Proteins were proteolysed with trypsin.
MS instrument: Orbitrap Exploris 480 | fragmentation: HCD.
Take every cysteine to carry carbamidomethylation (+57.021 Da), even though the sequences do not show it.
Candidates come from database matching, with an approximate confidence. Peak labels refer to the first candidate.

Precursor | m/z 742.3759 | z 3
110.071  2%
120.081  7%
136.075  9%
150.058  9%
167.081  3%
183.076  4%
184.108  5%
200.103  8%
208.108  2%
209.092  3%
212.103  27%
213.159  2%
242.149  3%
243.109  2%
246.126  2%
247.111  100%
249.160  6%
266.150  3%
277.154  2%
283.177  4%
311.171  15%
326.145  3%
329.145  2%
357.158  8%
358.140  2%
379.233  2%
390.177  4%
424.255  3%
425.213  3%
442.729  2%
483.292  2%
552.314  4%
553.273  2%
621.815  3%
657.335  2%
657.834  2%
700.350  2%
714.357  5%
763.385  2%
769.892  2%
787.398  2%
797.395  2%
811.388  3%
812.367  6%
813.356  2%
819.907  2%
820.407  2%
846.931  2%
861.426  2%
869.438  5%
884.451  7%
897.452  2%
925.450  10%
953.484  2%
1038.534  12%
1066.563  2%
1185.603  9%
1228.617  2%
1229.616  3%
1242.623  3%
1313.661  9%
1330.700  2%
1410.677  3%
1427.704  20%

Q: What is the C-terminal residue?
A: Methionine, M.

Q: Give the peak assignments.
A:
y_2 247.111
int. NP 212.103
b_13 1427.704
int. PNV 311.171
b_9 1038.534
b_8 925.450
b_12 1313.661
b_10 1185.603
y_1 150.058
b_2 200.103
y_3-H2O 357.158
F immonium 120.081
b_7 812.367
b_16^2 869.438
int. NP-CO 184.108
b_13^2 714.357
int. PNVIQ 552.314
b_2-NH3 183.076
int. FGAN 390.177
b_11 1242.623
b_11^2 621.815
b_15-NH3^2 811.388
int. PNVI 424.255
int. IQ 242.149
b_13-NH3 1410.677
int. NPNV 425.213
int. NPN 326.145
int. GAN 243.109
y_3-NH3 358.140
a_8 897.452
b_15^2 13C 820.407
H immonium 110.071
b_15^2 819.907
int. VI 213.159
b_12^2 13C 657.834
b_12^2 657.335
b_3 329.145

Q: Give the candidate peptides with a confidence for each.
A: AQEQFAHLLFGANPNVIQPM
How sure: 0.99

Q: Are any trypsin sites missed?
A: It has none.

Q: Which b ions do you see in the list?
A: b2, b3, b7, b8, b9, b10, b11, b12, b13, b15 and b16.